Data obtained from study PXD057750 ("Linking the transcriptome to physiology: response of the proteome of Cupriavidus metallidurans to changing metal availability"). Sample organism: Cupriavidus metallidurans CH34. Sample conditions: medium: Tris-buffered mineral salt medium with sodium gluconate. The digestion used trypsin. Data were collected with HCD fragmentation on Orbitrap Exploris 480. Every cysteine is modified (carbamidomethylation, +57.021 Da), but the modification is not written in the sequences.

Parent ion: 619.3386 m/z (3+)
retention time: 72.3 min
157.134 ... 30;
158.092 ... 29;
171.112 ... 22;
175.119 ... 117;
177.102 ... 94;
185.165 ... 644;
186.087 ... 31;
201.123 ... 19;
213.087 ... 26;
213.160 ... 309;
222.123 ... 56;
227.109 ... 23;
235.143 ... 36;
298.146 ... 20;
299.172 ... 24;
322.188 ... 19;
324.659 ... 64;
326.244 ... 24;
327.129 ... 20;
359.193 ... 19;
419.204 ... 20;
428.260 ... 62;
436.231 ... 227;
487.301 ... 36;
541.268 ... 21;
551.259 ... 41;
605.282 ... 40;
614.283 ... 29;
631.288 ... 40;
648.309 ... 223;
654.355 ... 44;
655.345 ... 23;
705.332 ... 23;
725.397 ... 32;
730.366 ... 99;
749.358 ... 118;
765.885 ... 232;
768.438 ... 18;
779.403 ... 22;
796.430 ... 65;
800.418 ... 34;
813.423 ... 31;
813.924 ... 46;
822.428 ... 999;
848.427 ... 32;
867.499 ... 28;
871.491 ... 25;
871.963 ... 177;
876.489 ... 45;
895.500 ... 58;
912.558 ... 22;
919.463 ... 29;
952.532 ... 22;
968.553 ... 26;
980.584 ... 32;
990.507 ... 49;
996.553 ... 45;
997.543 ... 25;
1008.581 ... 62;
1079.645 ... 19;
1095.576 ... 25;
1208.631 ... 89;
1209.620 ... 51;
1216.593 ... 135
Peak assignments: 175.12 -> y1 +R, 322.19 -> y2 +F, 436.23 -> y3 +N, 551.26 -> y4 +D, 648.31 -> y5 +P, 324.66 -> y5++, 749.36 -> y6 +T, 848.43 -> y7 +V, 919.46 -> y8 +A, 990.51 -> y9 +A, 1216.59 -> y11 +PE, 730.37 -> y13++ +SR, 765.89 -> y14++ +A, 822.43 -> y15++ +L, 871.96 -> y16++ +V, 213.16 -> b2 +IV, 326.24 -> b3 +L, 1008.58 -> b10, 158.09 -> y1-NH3, 419.20 -> y3-NH3, 631.29 -> y5-NH3, 813.42 -> y15-H2O++, 185.17 -> a2, 980.58 -> a10, 171.11 -> int. AV, 201.12 -> int. VT, 213.09 -> int. PD, 327.13 -> int. PDN, 428.26 -> int. LASR, 813.92 -> y15-H2O++ 13C
Assignment: IVLASRPEAAVTPDNFR (99%)
Modifications: none | Precursor mass error: -0.7 ppm | Intensity explained: 77% | Bond coverage: 14 of 16 | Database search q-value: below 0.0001 | Protein match: Oxidoreductase/alcolhol dehydrogenase (Rmet_1849, Q1LM98) | Protein positions: 9-25 | Protein's organism: Cupriavidus metallidurans | Observed mass: 1854.994 Da